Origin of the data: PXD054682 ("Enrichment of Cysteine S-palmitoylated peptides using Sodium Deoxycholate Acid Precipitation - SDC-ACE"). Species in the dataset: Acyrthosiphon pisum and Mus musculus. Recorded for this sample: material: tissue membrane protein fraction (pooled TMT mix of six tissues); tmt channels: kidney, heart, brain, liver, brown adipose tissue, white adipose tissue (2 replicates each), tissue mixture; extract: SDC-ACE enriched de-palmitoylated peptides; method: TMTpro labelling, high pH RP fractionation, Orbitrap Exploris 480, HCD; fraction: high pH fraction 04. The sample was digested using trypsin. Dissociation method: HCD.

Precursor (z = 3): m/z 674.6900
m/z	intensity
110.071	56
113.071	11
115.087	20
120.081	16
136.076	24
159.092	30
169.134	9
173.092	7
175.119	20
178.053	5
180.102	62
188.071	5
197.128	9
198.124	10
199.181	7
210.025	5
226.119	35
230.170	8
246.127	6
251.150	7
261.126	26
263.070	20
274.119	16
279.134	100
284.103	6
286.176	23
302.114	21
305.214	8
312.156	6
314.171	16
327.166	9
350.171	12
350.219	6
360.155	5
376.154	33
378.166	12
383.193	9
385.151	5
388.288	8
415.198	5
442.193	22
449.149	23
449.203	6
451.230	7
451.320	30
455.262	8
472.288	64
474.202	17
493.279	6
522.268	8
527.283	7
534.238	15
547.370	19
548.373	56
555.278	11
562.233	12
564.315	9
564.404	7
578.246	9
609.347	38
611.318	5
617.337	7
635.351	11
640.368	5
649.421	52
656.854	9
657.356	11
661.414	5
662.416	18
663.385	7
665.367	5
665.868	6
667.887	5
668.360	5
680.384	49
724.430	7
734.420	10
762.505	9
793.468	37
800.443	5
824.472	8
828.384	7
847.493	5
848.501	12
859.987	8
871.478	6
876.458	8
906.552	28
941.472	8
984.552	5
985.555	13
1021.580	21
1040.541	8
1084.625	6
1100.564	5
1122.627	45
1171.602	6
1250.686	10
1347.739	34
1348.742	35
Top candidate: IM[+15.9949]DWLPQTDLLAHPSIR
P(correct): 0.99
Chemical formula: C91H144N24O26S; Calculated monoisotopic mass: 2021.0404 Da; Cleavages seen: 13 of 16; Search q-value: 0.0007; Measured neutral mass: 2021.048 Da
Matched peaks:
y1 175.119
y4 472.288
y5 609.347
y6 680.384
y7 793.468
y8 906.552
y9 1021.580
y10 1122.627
y11 1250.686
y12 1347.739
b2 261.126
b3 376.154
b4 562.233
y4-17 455.262
y11-17^2 617.337
y12-18^2 665.367
b2-64 197.128
b3-64 312.156
b5-64 611.318
a4 534.238
PQT internal 327.166
DWL internal 415.198
PQTD internal 442.193
M[+15.9949]DW internal 449.149
PQTDL internal 555.278
PQTDLL internal 668.360
Imm-H 110.071
Imm-W 159.092
y12-18^2 isotope 665.868
y12 isotope 1348.742